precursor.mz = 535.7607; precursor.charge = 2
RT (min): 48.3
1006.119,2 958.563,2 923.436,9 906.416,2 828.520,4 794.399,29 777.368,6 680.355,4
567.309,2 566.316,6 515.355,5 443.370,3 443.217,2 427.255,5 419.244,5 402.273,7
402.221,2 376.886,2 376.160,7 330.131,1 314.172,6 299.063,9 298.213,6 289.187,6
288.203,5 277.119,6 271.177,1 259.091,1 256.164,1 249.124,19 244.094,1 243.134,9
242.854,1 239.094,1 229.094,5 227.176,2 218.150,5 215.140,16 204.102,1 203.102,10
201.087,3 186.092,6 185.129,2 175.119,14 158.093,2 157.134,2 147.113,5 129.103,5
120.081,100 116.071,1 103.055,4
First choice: FENNFMLR
Confidence in the match: firm, 99%
Modifications: none | Monoisotopic mass: 1069.5015 Da | Mass error: +5.0 ppm | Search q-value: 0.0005 | Observed mass: 1069.507 Da
Peak assignments: 175.119 y1; 288.203 y2; 419.244 y3; 566.316 y4; 680.355 y5; 794.399 y6; 923.436 y7; 277.119 b2; 158.093 y1-NH3; 271.177 y2-NH3; 402.221 y3-NH3; 777.368 y6-NH3; 906.416 y7-NH3; 249.124 a2; 229.094 internal NN; 244.094 internal EN; 376.160 internal NNF; 120.081 immonium F
Looks chimeric with: IEEAILLAAK [z=2] - 147.113 y1; 218.150 y2; 243.134 b2; 289.187 y3; 402.273 y4; 443.217 b4; 515.355 y5; 828.520 y8

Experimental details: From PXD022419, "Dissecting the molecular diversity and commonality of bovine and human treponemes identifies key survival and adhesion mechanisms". The sample: material: cell pellet. The proteins were cleaved with trypsin. Measured on Q Exactive.